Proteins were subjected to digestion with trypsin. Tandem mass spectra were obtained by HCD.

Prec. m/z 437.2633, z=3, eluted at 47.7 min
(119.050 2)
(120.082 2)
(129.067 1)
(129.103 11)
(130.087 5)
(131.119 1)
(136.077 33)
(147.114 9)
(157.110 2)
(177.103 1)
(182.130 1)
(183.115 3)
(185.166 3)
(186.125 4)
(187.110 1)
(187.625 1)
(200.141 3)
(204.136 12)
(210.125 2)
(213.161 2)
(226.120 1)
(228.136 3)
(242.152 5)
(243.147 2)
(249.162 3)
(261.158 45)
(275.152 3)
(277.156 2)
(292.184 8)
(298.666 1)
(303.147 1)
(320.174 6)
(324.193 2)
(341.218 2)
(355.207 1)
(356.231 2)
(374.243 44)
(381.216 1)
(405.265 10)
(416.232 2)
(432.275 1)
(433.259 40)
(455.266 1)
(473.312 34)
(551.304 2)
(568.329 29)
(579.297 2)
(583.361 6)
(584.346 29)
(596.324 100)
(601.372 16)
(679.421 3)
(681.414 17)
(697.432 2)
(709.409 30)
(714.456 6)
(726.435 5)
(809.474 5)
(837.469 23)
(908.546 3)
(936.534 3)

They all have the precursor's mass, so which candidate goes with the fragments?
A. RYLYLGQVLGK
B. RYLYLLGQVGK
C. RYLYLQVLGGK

C, sequence RYLYLQVLGGK. Matched fragment ions of the b and y series: 10 for A, 10 for B and 16 for C.

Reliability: confident
Peak labels:
129.103 → y1-H2O
130.087 → y1-NH3
136.077 → imm. Y
147.114 → y1
185.166 → internal VL-CO
186.125 → y2-H2O
187.110 → y2-NH3
187.625 → y4 2+
200.141 → internal QV-CO
204.136 → y2
213.161 → internal VL
228.136 → internal QV
242.152 → internal LQ
243.147 → y3-H2O
249.162 → internal YL-CO
261.158 → y3
277.156 → internal YL
298.666 → b4 2+
303.147 → b2-NH3
320.174 → b2
341.218 → internal LQV
355.207 → b5 2+
356.231 → y4-H2O
374.243 → y4
405.265 → a3
416.232 → b3-NH3
433.259 → b3
473.312 → y5
568.329 → a4
579.297 → b4-NH3
584.346 → y6-NH3
596.324 → b4
601.372 → y6
681.414 → a5
697.432 → y7-NH3
709.409 → b5
714.456 → y7
809.474 → a6
837.469 → b6
908.546 → a7
936.534 → b7